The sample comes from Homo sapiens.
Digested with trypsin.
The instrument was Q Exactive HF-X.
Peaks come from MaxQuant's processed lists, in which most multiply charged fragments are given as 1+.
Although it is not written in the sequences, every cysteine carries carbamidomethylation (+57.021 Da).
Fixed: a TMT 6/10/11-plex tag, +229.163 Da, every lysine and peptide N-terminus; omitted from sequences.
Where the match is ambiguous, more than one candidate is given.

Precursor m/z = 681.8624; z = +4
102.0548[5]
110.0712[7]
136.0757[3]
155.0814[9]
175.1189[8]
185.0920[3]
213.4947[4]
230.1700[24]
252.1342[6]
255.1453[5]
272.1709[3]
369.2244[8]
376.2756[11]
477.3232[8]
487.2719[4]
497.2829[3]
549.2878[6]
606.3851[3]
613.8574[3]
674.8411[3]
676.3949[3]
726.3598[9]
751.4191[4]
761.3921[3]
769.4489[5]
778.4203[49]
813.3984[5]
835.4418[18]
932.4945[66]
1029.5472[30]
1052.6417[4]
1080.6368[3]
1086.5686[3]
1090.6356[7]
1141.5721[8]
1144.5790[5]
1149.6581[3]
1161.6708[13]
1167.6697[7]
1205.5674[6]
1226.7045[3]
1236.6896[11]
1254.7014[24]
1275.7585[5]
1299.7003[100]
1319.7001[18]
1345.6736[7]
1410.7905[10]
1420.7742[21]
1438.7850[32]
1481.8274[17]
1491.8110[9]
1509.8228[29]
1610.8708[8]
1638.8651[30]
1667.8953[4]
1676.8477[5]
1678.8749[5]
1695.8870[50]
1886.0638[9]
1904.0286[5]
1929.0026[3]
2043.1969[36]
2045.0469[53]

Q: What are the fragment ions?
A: 175.1189 y1 +R, 272.1709 y2 +P, 497.2829 y5 +GPA, 778.4203 y8 +PPS, 835.4418 y9 +G, 932.4945 y10 +P, 1029.5472 y11 +P, 1086.5686 y12 +G, 487.2719 b3 +AAD, 1080.6368 b8, 1167.6697 b9 +S, 1254.7014 b10 +S, 1438.7850 b12 +PS, 1509.8228 b13 +A, 1638.8651 b14 +E, 1695.8870 b15 +G, 255.1453 y2-NH3, 761.3921 y8-NH3, 1149.6581 b9-H2O, 1236.6896 b10-H2O, 1420.7742 b12-H2O, 1491.8110 b13-H2O, 1929.0026 b18-H2O, 1052.6417 a8, 1226.7045 a10, 1410.7905 a12, 1481.8274 a13, 1610.8708 a14, 1667.8953 a15, 155.0814 GP internal, 185.0920 SP internal, 252.1342 GPP internal, 102.0548 imm. E, 230.1700 cleaved tag

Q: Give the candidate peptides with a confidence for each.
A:
1. AADRLPNLSSPSAEGPPGPPSGPAPR 99%

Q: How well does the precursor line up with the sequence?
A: Against the calculated m/z of 681.8621, the error is +0.4 ppm.

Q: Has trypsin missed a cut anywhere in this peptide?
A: Yes, 1; the enzyme did not cut after R4.